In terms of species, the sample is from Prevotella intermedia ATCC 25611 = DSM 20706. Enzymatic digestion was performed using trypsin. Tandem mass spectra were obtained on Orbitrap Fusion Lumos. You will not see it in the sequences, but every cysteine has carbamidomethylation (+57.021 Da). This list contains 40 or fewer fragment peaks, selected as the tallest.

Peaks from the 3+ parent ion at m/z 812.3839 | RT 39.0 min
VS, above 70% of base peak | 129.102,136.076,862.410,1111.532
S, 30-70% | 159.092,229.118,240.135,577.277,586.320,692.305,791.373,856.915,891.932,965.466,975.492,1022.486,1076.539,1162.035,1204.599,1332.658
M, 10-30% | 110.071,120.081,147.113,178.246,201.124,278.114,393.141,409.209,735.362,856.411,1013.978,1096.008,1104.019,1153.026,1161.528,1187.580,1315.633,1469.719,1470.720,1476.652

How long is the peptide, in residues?
21 residues long.

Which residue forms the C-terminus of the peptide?
Arginine, i.e. R.

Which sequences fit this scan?
IDYNFAGNAHQQTIAVDELCR
Confidence: high, 99%

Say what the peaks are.
577.277 -> y4 | 692.305 -> y5 | 791.373 -> y6 | 862.410 -> y7 | 975.492 -> y8 | 1076.539 -> y9 | 1204.599 -> y10 | 1332.658 -> y11 | 1469.719 -> y12 | 735.362 -> y12^2 | 856.411 -> y15^2 | 891.932 -> y16^2 | 965.466 -> y17^2 | 1022.486 -> y18^2 | 1104.019 -> y19^2 | 1161.528 -> y20^2 | 229.118 -> b2 | 1187.580 -> y10-NH3 | 1315.633 -> y11-NH3 | 1013.978 -> y18-NH3^2 | 1153.026 -> y20-NH3^2 | 201.124 -> a2 | 278.114 -> internal YN | 393.141 -> internal DYN | 110.071 -> immonium H | 120.081 -> immonium F | 136.076 -> immonium Y | 856.915 -> y15^2 M+1 | 1162.035 -> y20^2 M+1 | 1470.720 -> y12 M+1

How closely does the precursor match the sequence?
m/z calculated: 812.3851. Resulting error: -1.5 ppm.

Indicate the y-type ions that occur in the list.
y4, y5, y6, y7, y8, y9, y10, y11, y12, y15, y16, y17, y18, y19 and y20.